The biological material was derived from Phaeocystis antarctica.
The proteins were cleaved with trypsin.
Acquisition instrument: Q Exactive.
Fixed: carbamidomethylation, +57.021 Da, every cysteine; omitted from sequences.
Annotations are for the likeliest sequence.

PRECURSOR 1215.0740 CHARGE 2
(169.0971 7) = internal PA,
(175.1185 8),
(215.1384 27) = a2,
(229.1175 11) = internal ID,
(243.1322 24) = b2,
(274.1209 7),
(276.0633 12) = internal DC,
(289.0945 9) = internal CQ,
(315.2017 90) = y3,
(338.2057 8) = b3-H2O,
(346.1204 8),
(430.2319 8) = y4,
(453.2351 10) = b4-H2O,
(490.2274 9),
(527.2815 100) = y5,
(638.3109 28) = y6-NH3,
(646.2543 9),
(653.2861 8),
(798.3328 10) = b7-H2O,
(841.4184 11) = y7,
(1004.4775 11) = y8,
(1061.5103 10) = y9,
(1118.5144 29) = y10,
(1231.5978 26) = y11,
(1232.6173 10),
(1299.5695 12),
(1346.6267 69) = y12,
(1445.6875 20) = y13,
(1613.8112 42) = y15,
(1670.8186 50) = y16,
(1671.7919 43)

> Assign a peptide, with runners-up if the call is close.
ELIDCQGPAVDLGGYWQPDPAK (99%)

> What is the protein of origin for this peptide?
Isocitrate dehydrogenase (NADP(+)) (PANT1444_LOCUS1262, A0A7S0H6H7), residues 721 to 742.

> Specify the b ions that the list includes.
b2.

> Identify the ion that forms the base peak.
The ion observed at m/z 527.2815 is y5. It represents the last 5 residues (PDPAK), charge 1+.